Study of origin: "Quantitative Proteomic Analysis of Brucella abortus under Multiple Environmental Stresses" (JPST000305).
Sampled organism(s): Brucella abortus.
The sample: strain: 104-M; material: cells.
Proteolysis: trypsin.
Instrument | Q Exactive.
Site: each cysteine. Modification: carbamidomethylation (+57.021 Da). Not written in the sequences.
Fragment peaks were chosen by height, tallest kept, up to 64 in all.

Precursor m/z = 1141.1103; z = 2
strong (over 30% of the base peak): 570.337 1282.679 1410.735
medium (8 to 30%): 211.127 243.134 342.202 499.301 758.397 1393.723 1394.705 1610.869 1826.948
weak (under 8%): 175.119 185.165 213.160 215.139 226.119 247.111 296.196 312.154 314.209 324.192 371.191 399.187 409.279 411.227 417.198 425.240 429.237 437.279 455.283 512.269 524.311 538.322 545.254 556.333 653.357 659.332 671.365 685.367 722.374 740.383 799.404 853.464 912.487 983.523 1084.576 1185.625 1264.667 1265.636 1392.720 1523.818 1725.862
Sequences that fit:
1) ELVITDSIQPTTAINDAPNIR (0.99)
Modifications: none; Precursor mass error: +4.3 ppm; Share of listed intensity explained: 89%; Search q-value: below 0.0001; From protein: Ribose-phosphate pyrophosphokinase (prsA, Q57BY4); Residues: 264-284; Measured neutral mass: 2280.206 Da; Order not shown by the fragments: E1-L2, P18-I20
Assigned peaks: 175.119 = y1; 185.165 = LV-CO internal; 213.160 = LV internal; 215.139 = a2; 226.119 = QP internal; 243.134 = b2; 314.209 = a3; 324.192 = b3-H2O; 342.202 = b3; 371.191 = PTTA internal; 417.198 = ITDS internal; 429.237 = VITD internal; 437.279 = b4-H2O; 455.283 = b4; 499.301 = y4; 538.322 = b5-H2O; 556.333 = b5; 570.337 = y5; 653.357 = b6-H2O; 671.365 = b6; 685.367 = y6; 740.383 = b7-H2O; 758.397 = b7; 799.404 = y7; 853.464 = b8-H2O; 912.487 = y8; 983.523 = y9; 1084.576 = y10; 1185.625 = y11; 1264.667 = y12-H2O; 1265.636 = y12-NH3; 1282.679 = y12; 1392.720 = y13-H2O; 1393.723 = y13-NH3; 1410.735 = y13; 1523.818 = y14; 1610.869 = y15; 1725.862 = y16; 1826.948 = y17